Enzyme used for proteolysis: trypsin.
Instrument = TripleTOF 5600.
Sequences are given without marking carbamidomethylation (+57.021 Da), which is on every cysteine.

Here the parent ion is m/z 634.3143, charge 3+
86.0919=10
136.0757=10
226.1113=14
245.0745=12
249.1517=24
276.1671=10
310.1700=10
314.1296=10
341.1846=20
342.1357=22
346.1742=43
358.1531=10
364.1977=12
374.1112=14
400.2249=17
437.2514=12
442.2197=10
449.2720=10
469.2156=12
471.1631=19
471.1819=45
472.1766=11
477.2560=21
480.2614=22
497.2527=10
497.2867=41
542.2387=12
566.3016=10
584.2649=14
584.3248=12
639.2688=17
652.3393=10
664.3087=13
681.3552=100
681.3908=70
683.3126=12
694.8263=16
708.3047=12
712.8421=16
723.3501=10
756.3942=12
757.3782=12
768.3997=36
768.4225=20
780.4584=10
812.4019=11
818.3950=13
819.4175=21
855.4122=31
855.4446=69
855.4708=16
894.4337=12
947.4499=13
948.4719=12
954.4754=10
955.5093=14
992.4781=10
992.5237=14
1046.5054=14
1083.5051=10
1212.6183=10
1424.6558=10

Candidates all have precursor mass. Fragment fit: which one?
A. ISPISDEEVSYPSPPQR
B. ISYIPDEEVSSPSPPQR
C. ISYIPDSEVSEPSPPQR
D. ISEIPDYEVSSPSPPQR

B, namely ISYIPDEEVSSPSPPQR. Matched b and y ions per candidate: 6 for A, 14 for B, 9 for C and 11 for D.

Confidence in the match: 99%
What each peak is: 136.0757: Y immonium, 341.1846: y(6) 2+, 346.1742: b(3)-H2O, 400.2249: y(3), 480.2614: y(4)-NH3, 497.2867: y(4), 566.3016: y(5)-H2O, 584.3248: y(5), 664.3087: y(12) 2+, 681.3552: y(6), 712.8421: y(13) 2+, 768.3997: y(7), 818.3950: b(7), 855.4446: y(8), 894.4337: y(16) 2+, 947.4499: b(8), 1046.5054: b(9), 1424.6558: y(13)